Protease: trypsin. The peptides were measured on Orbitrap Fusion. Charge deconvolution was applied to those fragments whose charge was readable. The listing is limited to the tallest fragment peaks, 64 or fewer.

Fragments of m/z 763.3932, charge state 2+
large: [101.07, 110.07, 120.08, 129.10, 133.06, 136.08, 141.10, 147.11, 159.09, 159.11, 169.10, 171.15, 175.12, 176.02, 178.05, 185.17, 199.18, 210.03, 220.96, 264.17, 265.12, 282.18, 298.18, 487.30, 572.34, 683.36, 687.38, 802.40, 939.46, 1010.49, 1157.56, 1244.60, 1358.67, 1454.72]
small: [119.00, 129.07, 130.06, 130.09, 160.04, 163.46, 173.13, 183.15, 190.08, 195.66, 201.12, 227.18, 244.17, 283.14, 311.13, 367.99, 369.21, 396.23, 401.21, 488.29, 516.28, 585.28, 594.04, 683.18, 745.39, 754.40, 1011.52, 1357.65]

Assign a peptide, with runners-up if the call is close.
{"APLSFAHDAEQAIR": "99%"}

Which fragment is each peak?
y1 +R at 175.12, y4 +QAI at 487.30, y6 +AE at 687.38, y7 +D at 802.40, y8 +H at 939.46, y9 +A at 1010.49, y10 +F at 1157.56, y11 +S at 1244.60, y13 +PL at 1454.72, b2 +AP at 169.10, b3 +L at 282.18, b4 +S at 369.21, b5 +F at 516.28, b3-H2O at 264.17, a2 at 141.10, a5 at 488.29, p-H2O++ at 754.40, int(LS-CO) at 173.13, int(LS) at 201.12, int(PLS) at 298.18, imm. Q at 101.07, imm. H at 110.07, imm. F at 120.08

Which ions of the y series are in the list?
y1, y4, y6, y7, y8, y9, y10, y11 and y13.

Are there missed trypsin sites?
Missed sites: 0.